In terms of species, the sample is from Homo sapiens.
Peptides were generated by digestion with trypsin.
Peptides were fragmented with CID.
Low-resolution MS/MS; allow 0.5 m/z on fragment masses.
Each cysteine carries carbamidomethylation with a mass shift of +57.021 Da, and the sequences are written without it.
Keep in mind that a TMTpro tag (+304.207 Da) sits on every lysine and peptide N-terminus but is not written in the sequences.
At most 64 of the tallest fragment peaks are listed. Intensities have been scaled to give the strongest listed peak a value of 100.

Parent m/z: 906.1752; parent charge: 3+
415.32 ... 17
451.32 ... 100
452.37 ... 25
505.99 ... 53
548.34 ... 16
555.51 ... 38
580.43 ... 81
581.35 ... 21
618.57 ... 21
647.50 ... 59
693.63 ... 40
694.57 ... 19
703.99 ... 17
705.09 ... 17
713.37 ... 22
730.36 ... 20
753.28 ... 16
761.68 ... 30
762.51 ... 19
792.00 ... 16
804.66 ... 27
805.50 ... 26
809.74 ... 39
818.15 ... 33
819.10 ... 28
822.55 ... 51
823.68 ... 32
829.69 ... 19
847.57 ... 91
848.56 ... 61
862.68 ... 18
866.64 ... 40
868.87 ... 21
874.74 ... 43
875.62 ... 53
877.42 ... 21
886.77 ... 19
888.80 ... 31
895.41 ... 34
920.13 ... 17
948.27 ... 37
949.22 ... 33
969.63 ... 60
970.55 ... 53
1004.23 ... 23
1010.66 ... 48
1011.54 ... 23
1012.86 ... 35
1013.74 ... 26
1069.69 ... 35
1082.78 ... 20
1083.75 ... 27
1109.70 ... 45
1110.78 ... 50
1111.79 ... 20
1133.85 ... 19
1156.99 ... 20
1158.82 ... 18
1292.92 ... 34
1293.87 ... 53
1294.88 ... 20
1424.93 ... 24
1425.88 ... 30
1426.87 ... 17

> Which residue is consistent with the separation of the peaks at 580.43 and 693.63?
The match is leucine or isoleucine (L/I): gap 113.20, residue mass 113.08.

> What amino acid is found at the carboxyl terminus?
Lysine [K].

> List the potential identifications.
GDAVTVYVSGGNPILFELEK, 0.99

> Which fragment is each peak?
m/z 451.32: y1
m/z 452.37: y1+i
m/z 548.34: b3
m/z 580.43: y2
m/z 581.35: y2+i
m/z 618.57: b10-H2O(2+)
m/z 647.50: b4
m/z 693.63: y3
m/z 694.57: y3+i
m/z 703.99: y9(2+) or b12-H2O(2+)
m/z 761.68: b13(2+)
m/z 804.66: y12(2+)
m/z 818.15: b14(2+)
m/z 822.55: y4
m/z 823.68: y4+i
m/z 847.57: b6
m/z 848.56: b6+i
m/z 874.74: b15(2+)
m/z 948.27: b16(2+)
m/z 969.63: y5
m/z 1010.66: b7
m/z 1011.54: b7+i
m/z 1012.86: b17(2+)
m/z 1082.78: y6
m/z 1109.70: b8
m/z 1133.85: b19(2+)
m/z 1292.92: y8
m/z 1424.93: b12